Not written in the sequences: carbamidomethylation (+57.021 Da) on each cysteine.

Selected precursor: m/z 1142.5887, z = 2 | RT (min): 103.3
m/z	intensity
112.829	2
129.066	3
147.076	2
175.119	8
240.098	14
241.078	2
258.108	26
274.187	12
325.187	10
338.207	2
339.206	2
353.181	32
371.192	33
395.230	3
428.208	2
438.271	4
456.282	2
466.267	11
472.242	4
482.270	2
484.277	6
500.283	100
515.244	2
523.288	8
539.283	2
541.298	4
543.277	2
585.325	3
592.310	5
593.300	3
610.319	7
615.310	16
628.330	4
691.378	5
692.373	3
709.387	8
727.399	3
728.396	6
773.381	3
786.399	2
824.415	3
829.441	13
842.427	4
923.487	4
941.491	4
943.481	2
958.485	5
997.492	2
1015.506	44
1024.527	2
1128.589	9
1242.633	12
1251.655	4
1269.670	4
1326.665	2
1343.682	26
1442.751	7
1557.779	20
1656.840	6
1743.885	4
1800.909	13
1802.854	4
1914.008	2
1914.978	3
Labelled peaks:
y1	175.119
y2	274.187
y4	500.283
y5	615.310
y6	728.396
y7	829.441
y8	958.485
y9	1015.506
y10	1128.589
y11	1242.633
y12	1343.682
y13	1442.751
y14	1557.779
y15	1656.840
y16	1743.885
y17	1800.909
b2	258.108
b3	371.192
b4	484.277
b5	541.298
b6	628.330
b7	727.399
b8	842.427
b9	941.491
b12	1269.670
y4-H2O	482.270
y9-H2O	997.492
b2-H2O	240.098
b3-H2O	353.181
b4-H2O	466.267
b5-H2O	523.288
b6-H2O	610.319
b7-H2O	709.387
b8-H2O	824.415
b9-H2O	923.487
b10-H2O	1024.527
b12-H2O	1251.655
a4	456.282
ID: EQLLGSVDVTNIGETLDPEVR (99%)
Bond coverage: 18 of 20
Measured neutral mass: 2283.163 Da

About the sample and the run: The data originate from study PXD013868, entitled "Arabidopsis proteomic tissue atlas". Species of origin: Arabidopsis thaliana. Conditions of this sample: strain: Columbia-0; genotype: wild type. Digestion protease: trypsin. Instrument: Q Exactive HF (fragmentation by HCD).